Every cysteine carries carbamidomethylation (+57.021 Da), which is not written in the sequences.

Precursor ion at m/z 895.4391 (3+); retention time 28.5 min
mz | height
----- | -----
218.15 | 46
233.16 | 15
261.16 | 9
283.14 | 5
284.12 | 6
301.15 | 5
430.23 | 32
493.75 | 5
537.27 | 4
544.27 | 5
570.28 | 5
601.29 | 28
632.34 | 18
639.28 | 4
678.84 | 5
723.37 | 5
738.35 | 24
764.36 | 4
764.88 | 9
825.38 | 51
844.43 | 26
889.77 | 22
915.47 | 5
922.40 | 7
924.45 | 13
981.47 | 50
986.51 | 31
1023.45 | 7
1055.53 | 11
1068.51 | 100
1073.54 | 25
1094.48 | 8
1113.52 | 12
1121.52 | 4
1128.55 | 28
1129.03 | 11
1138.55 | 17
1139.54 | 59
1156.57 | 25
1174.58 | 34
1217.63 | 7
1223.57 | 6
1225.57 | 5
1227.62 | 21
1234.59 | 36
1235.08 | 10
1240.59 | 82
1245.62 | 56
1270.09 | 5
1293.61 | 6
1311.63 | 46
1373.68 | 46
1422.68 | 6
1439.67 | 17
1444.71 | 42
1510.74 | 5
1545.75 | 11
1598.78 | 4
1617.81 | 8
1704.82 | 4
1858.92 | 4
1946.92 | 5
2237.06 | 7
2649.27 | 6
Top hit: LFSQRPDAASTAQATASGVSHGNPDAK, probability 0.99
Elemental formula: C112H178N36O41
Calculated mass: 2683.2950 Da
Intensity explained: 81%
Cleavages seen: 19 of 26
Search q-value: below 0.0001
Taxon: Sordaria macrospora
Measured neutral mass: 2683.295 Da
Peak annotations: 218.15 y2; 430.23 y4; 544.27 y5; 601.29 y6; 301.15 y6++; 738.35 y7; 825.38 y8; 924.45 y9; 981.47 y10; 1068.51 y11; 1139.54 y12; 570.28 y12++; 1240.59 y13; 1311.63 y14; 1439.67 y15; 261.16 b2; 844.43 b7; 915.47 b8; 986.51 b9; 493.75 b9++; 1073.54 b10; 537.27 b10++; 1174.58 b11; 1245.62 b12; 1373.68 b13; 1444.71 b14; 1545.75 b15; 1223.57 y13-NH3; 1293.61 y14-H2O; 1055.53 b10-H2O; 1156.57 b11-H2O; 1227.62 b12-H2O; 1598.78 b16-H2O; 2237.06 b23-H2O; 1225.57 b25-NH3++; 233.16 a2; 1217.63 a12; 889.77 parent-NH3+++; 284.12 int. PDA

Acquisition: The material is from Sordaria macrospora. Sample conditions: strain: R19027 (wild type); genotype: wild type; genome: PRJNA391581; material: mycelium; time: 7 days; medium: BMM liquid medium; method: trypsin digestion, pH 8. Digestion enzyme: trypsin.